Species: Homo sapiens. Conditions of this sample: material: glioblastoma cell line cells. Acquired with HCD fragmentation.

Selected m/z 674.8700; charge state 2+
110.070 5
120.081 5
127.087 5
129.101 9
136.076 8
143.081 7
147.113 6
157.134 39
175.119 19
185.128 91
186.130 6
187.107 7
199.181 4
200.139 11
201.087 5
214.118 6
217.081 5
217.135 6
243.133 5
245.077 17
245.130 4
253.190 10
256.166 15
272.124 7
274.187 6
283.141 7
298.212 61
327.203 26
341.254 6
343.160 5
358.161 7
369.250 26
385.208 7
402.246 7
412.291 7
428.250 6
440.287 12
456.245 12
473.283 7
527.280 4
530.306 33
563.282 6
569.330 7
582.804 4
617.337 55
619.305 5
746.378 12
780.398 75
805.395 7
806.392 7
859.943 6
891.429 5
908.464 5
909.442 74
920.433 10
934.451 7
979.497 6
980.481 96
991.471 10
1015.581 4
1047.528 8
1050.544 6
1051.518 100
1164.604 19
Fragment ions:
y1 +R	175.119
y2 +V	274.187
y3 +Q	402.246
y4 +A	473.283
y5 +G	530.306
y6 +S	617.337
y7 +Y	780.398
y8 +Q(+0.98)	909.442
y9 +A	980.481
y10 +A	1051.518
y11 +I	1164.604
y11(2+)	582.804
b2 +AL	185.128
b3 +I	298.212
b4 +A	369.250
b5 +A	440.287
b6 +Q(+0.98)	569.330
y8-H2O	891.429
a2	157.134
a4	341.254
a5	412.291
int AA	143.081
int AQ(+0.98)	201.087
int IAA	256.166
int AAQ(+0.98)	272.124
int IAAQ(+0.98)	385.208
Imm-Y	136.076
b2 isotope	186.130
Rank 1: ALIAAQ(+0.98)YSGAQVR, 99%
Modified residues: deamidation on Q6
Formula: C59H97N17O19
Error: +8.0 ppm
Cleavages seen: 11 of 12
Source protein: Elongation factor 1-gamma (EEF1G, P26641)
Species: Homo sapiens
Observed mass: 1347.725 Da